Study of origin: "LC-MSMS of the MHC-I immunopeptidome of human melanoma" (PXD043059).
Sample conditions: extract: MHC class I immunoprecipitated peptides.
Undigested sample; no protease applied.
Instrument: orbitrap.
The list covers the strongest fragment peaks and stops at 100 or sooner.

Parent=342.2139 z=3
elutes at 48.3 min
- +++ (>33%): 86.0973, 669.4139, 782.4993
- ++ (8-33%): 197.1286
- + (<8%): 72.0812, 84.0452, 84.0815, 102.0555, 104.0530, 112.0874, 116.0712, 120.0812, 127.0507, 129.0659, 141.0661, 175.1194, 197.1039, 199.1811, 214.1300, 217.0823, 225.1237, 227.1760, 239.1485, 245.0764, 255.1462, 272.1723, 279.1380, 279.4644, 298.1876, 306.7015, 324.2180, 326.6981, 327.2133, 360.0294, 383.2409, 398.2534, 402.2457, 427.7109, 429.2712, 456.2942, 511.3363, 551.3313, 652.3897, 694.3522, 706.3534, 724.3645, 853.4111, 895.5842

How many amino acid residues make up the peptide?
Residues: 9.

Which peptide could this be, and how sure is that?
* ELIGRLAPR, probability 99%

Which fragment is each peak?
84.0452 [Imm-E-H2O], 86.0973 [Imm-L/I], 102.0555 [a1], 112.0874 [Imm-R-NH3], 175.1194 [y1], 199.1811 [int LI-CO], 214.1300 [int GR], 225.1237 [b2-H2O], 227.1760 [int LI], 255.1462 [y2-NH3], 272.1723 [y2], 298.1876 [y5-NH3++], 306.7015 [y5++], 326.6981 [y6-NH3++], 327.2133 [int IGR], 383.2409 [y7-NH3++], 398.2534 [int GRLA], 456.2942 [y4], 551.3313 [b5-H2O], 652.3897 [y6-NH3], 669.4139 [y6], 782.4993 [y7], 895.5842 [y8]

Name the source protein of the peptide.
Origin recognition complex subunit 6 (ORC6, Q9Y5N6), residues 4 to 12.

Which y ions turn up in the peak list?
y1, y2, y4, y5, y6, y7 and y8.